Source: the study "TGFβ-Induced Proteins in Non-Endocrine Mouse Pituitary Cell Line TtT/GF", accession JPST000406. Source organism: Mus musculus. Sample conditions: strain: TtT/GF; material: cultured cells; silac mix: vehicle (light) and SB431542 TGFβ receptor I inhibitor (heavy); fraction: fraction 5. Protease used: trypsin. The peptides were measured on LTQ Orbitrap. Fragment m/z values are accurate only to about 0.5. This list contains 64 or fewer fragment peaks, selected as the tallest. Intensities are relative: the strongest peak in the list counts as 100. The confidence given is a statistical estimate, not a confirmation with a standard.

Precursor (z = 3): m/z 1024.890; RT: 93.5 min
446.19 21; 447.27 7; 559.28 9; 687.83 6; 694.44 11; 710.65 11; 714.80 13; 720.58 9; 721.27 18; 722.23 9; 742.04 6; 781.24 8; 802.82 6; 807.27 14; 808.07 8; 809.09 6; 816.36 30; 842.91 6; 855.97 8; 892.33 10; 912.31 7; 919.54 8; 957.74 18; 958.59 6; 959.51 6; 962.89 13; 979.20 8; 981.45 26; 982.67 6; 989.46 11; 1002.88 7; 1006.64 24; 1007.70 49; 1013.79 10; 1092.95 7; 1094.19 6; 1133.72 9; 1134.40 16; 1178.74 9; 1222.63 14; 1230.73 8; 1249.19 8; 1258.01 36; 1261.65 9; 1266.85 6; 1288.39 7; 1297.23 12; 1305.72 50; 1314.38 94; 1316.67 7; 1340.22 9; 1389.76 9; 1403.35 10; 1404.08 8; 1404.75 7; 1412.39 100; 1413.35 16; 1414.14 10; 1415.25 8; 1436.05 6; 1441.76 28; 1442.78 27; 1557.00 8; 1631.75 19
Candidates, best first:
1) HGLANLTAELLQQGANPNLQTEEALPVPK[Label:13C(6)], probability 0.90
Elemental formula: C128[13C]6H220N38O44
Calculated monoisotopic mass: 3071.6347 Da
Explained intensity: 51%
Cleavages seen: 10 of 28
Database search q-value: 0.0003
Organism: Mus musculus
Labelled peaks:
446.19 21 [y4+]; 447.27 7 [y4+ isotope]; 559.28 9 [y5+]; 687.83 6 [?]; 694.44 11 [?]; 710.65 11 [?]; 714.80 13 [b14-H2O++]; 720.58 9 [?]; 721.27 18 [y13++]; 722.23 9 [?]; 742.04 6 [?]; 781.24 8 [?]; 802.82 6 [?]; 807.27 14 [b16-H2O++]; 808.07 8 [?]; 809.09 6 [?]; 816.36 30 [b16++]; 842.91 6 [y16++]; 855.97 8 [b17-H2O++]; 892.33 10 [?]; 912.31 7 [?]; 919.54 8 [?]; 957.74 18 [?]; 958.59 6 [?]; 959.51 6 [?]; 962.89 13 [?]; 979.20 8 [?]; 981.45 26 [?]; 982.67 6 [?]; 989.46 11 [y9+]; 1002.88 7 [?]; 1006.64 24 [?]; 1007.70 49 [?]; 1013.79 10 [?]; 1092.95 7 [b21++]; 1094.19 6 [?]; 1133.72 9 [b11+]; 1134.40 16 [?]; 1178.74 9 [?]; 1222.63 14 [?]; 1230.73 8 [y11+]; 1249.19 8 [?]; 1258.01 36 [b24++]; 1261.65 9 [b12+]; 1266.85 6 [?]; 1288.39 7 [?]; 1297.23 12 [?]; 1305.72 50 [?]; 1314.38 94 [b25++]; 1316.67 7 [?]; 1340.22 9 [?]; 1389.76 9 [b13+]; 1403.35 10 [b27-H2O++]; 1404.08 8 [?]; 1404.75 7 [?]; 1412.39 100 [b27++]; 1413.35 16 [?]; 1414.14 10 [?]; 1415.25 8 [?]; 1436.05 6 [?]; 1441.76 28 [y13+]; 1442.78 27 [y13+ isotope]; 1557.00 8 [?]; 1631.75 19 [b16+]